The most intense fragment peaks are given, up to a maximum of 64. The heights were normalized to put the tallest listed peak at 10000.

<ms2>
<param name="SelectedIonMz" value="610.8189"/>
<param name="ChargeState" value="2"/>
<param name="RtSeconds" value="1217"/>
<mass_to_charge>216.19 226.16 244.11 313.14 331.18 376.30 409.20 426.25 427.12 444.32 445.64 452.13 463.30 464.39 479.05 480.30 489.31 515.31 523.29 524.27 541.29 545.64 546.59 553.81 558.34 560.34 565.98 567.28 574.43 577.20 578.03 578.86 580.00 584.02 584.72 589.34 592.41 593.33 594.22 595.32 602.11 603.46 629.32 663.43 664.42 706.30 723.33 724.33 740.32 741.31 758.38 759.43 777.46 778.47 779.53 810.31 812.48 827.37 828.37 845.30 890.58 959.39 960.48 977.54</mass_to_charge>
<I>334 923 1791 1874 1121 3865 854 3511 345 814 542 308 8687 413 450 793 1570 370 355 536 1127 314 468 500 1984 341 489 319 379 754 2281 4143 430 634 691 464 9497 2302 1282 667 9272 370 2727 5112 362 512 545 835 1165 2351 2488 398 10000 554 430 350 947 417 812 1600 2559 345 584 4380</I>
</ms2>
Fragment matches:
y(1) +K(tmt) 376.30
y(2) +S 463.30
y(3) +E 592.41
y(4) +A 663.43
y(5) +N 777.46
y(6) +L 890.58
y(7) +S 977.54
y(7)(2+) 489.31
y(8)(2+) +E 553.81
b(2) +NE 244.11
b(3) +S 331.18
b(4) +L 444.32
b(5) +N 558.34
b(6) +A 629.32
b(7) +E 758.38
b(8) +S 845.30
y(3)-H2O 574.43
y(7)-NH3 960.48
b(2)-H2O 226.16
b(3)-H2O 313.14
b(4)-H2O 426.25
b(5)-NH3 541.29
b(7)-H2O 740.32
b(7)-NH3 741.31
b(8)-H2O 827.37
b(8)-NH3 828.37
a(2) 216.19
precursor-H2O(2+) 602.11
y(2) iso1 464.39
y(3) iso1 593.33
y(4) iso1 664.42
y(5) iso1 778.47
Leading candidate: NESLNAESK(tmt) (confidence 99%)
Molecular formula: C47[13C]4H86N13[15N]O20 | Matched intensity: 79% | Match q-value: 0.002

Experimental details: This one is from Homo sapiens. The sample: fraction: 2. Digestion of the proteins employed trypsin. Acquisition: CID on Orbitrap Fusion Lumos. Fragments were measured at unit resolution, so match them within 0.5 m/z.